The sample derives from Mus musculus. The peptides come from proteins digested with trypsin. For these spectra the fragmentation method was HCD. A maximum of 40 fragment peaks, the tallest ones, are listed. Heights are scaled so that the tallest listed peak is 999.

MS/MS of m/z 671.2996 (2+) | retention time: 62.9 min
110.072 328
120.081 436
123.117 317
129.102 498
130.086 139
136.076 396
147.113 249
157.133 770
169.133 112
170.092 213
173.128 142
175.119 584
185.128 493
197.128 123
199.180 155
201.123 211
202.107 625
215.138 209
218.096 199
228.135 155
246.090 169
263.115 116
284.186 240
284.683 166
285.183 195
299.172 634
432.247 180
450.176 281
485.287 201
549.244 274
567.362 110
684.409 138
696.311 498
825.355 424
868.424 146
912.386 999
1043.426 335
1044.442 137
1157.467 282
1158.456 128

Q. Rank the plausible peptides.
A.
1) ALNMSEFVC[Carbamidomethyl]DR [99%]

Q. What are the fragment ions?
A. 120.081: imm(F), 157.133: a2, 175.119: y1, 185.128: b2, 218.096: int NM-28, 228.135: int LN, 246.090: int NM, 299.172: b3, 450.176: y3, 549.244: y4, 696.311: y5, 825.355: y6, 912.386: y7, 1043.426: y8, 1157.467: y9